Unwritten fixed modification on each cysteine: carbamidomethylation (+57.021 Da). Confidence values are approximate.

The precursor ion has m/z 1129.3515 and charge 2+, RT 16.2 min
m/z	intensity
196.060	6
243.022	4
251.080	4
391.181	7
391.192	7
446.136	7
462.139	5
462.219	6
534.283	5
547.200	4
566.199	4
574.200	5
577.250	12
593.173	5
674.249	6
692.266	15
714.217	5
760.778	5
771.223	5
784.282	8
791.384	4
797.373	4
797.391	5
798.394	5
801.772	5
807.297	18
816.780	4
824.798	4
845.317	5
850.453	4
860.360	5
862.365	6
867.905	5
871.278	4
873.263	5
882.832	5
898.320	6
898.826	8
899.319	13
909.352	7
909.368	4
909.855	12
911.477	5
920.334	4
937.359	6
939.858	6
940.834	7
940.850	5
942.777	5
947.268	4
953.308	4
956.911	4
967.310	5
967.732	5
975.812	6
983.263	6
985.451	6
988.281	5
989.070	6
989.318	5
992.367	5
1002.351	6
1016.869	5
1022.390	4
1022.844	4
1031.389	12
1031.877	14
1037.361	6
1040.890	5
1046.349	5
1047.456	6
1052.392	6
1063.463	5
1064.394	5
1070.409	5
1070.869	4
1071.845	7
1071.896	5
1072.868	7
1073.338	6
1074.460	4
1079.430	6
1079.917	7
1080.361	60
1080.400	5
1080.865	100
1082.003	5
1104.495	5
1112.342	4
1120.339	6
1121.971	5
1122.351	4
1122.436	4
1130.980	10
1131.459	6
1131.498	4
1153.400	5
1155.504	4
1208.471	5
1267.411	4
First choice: S(+79.97)NT(+79.97)PMGDKDDDDDDDADEK (confidence 0.99)
PTMs: phosphorylation on S1 and phosphorylation on T3
Bond coverage: 9 of 18
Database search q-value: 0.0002
Source protein: E3 ubiquitin-protein ligase UBR4 (UBR4, Q5T4S7)
Location: 2722-2740
Protein's organism: Homo sapiens
Marked peaks:
mz,ion
1080.865,precursor-H3PO4++ isotope
1080.361,precursor-H3PO4++
807.297,y7
692.266,y6
577.250,y5
898.826,y16++ isotope
784.282,y14++
391.181,y3
898.320,y16++
939.858,y17-H3PO4++
1037.361,y9
462.219,y4
674.249,y6-H2O
983.263,b17-NH3++
1120.339,precursor-H2O++
462.139,b4-H3PO4
942.777,b17-H3PO4++
593.173,b5-H3PO4
1267.411,y11

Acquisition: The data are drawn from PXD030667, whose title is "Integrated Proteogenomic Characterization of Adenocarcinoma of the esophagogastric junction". Source organism: Homo sapiens. Protease: trypsin. Acquisition was done on autoflex.